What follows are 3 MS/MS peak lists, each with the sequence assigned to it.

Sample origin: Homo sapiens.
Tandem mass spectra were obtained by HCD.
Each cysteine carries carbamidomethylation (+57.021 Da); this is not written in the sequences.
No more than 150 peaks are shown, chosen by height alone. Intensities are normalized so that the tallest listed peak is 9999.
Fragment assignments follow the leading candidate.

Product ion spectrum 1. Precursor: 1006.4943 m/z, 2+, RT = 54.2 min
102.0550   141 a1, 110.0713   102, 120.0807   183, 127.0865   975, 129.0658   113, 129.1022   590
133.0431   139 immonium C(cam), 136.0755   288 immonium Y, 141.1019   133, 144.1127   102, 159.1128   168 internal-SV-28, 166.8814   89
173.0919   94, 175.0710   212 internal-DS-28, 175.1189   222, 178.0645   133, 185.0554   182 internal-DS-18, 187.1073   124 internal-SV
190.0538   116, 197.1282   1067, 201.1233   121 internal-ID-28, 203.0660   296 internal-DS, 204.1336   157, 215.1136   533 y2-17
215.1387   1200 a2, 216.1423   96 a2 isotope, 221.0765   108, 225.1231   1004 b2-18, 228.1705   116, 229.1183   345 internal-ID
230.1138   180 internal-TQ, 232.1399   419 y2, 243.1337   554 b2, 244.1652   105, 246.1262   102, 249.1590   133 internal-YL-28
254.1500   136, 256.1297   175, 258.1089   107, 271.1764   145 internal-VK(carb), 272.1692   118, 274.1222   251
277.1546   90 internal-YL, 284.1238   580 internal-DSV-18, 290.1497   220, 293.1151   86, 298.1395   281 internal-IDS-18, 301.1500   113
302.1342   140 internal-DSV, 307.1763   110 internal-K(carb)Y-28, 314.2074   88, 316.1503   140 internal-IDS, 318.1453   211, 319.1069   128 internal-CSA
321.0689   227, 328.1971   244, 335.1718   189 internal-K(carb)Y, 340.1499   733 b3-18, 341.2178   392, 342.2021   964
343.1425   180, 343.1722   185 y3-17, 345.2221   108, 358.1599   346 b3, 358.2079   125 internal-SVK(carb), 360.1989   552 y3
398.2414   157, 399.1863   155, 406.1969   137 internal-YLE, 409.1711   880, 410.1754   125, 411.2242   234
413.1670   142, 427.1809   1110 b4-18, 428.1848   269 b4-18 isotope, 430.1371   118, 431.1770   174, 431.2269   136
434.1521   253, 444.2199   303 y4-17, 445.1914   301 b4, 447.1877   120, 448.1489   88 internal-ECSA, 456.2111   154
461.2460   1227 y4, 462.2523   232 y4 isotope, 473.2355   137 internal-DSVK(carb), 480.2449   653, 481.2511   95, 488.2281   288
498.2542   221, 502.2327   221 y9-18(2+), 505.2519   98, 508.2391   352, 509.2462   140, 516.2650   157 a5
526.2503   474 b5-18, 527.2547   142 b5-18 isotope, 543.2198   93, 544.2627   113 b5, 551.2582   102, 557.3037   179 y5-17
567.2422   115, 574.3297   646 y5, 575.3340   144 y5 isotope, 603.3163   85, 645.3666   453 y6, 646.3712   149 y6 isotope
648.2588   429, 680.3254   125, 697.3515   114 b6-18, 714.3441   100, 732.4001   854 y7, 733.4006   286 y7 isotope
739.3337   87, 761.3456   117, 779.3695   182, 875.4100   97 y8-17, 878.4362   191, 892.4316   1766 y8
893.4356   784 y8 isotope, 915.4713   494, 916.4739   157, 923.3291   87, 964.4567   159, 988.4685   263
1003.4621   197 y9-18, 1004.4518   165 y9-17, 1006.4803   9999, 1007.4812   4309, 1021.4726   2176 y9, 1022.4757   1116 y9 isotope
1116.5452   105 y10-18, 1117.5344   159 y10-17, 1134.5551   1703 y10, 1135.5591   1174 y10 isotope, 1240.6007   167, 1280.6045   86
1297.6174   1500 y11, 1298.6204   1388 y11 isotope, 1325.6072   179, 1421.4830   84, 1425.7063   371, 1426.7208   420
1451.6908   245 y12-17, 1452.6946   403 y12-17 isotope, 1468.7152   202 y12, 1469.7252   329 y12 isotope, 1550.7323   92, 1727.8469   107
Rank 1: EIDSVK(carb)YLECSALTQRG
Confidence in the match: 99%
Modifications: carbamylation on K6
Molecular formula: C84H138N24O31S
Error: +3.0 ppm
Matched intensity: 50%

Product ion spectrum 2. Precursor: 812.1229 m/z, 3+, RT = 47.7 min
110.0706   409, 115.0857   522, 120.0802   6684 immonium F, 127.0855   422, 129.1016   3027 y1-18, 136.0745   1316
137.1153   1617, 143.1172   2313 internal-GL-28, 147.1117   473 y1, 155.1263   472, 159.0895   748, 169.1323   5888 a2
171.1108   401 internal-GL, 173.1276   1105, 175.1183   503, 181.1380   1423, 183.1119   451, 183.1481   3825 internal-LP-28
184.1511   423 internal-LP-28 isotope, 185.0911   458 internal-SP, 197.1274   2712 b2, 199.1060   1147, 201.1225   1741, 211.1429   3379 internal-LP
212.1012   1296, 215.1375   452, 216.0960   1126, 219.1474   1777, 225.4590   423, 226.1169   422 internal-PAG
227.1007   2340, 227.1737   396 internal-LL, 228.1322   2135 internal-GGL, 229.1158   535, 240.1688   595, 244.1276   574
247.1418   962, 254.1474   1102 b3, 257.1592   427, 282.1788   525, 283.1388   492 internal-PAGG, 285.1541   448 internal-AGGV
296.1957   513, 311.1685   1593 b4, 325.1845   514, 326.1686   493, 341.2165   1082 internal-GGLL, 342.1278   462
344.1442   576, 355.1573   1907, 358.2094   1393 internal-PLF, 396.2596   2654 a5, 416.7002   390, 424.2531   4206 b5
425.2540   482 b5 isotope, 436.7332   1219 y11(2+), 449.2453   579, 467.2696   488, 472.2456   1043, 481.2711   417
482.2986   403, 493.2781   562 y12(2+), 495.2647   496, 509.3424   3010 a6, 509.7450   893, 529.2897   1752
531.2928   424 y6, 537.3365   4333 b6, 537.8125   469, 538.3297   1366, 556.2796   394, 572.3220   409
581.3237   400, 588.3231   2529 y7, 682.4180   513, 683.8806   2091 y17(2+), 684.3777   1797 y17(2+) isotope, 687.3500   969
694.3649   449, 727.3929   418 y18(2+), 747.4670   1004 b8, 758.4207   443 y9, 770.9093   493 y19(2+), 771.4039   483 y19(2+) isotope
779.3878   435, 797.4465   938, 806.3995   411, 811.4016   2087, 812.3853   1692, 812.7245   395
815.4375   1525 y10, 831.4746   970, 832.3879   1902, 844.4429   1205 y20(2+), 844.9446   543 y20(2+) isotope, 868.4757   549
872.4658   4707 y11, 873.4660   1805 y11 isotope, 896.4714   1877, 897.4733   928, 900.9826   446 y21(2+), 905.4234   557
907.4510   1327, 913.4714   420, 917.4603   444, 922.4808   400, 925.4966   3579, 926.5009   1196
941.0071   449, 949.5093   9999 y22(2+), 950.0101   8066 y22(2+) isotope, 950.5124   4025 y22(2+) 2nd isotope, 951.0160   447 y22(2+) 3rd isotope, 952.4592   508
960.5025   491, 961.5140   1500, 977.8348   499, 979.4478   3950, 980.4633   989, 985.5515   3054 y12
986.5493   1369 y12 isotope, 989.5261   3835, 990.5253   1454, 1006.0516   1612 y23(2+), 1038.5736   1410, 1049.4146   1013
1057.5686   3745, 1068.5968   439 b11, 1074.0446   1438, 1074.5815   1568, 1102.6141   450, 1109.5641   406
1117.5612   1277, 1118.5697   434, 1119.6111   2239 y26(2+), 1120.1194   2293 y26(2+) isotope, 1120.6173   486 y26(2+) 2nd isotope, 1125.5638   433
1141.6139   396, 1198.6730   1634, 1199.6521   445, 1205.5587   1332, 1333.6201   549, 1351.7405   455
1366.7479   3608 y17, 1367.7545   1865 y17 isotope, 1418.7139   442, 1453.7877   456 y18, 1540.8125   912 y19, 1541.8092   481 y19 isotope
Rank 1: PVGGLLPLFSSPAGGVLGGGLGGGGGRK
Confidence in the match: 99%
Modifications: none
Molecular formula: C109H180N32O31
Error: -1.0 ppm
Matched intensity: 56%

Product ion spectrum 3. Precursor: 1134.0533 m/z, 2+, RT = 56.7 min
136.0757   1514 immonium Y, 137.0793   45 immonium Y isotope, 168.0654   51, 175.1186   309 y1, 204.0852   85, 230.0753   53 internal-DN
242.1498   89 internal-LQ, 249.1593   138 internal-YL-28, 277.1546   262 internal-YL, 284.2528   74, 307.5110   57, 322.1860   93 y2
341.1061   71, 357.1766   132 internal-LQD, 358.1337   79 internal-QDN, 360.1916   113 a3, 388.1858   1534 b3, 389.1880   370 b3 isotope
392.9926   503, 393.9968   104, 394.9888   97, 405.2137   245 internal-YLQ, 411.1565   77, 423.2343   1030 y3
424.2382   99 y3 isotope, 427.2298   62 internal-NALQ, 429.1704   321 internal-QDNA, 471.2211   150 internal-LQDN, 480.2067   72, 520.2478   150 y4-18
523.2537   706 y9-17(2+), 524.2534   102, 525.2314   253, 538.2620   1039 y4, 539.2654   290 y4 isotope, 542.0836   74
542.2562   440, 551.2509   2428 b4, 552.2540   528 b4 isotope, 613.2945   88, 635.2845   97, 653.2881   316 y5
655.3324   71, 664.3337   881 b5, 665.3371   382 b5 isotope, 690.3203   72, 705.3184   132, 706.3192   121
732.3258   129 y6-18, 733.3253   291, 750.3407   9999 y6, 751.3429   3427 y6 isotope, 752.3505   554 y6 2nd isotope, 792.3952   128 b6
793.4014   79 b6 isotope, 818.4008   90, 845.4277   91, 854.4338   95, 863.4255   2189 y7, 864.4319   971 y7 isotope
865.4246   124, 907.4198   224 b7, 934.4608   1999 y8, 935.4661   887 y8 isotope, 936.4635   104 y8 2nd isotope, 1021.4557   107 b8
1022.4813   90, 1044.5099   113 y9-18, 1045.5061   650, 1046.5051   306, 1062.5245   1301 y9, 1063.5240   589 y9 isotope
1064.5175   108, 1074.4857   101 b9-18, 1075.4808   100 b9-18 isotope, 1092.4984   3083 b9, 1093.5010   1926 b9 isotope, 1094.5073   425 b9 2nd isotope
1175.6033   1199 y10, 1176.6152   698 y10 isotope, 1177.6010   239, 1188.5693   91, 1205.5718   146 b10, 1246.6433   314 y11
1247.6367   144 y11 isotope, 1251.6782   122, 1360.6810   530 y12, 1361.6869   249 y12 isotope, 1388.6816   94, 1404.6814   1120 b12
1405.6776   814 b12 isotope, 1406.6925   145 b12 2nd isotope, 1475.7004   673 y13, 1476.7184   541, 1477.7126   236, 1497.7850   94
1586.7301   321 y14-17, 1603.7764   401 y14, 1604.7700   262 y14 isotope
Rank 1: (pyro)-QYLYLQDNALQALPDDTFR
Confidence in the match: 99%
Modifications: cyclisation to pyroglutamate on the N-terminus
Molecular formula: C103H151N25O33
Error: +0.6 ppm
Matched intensity: 89%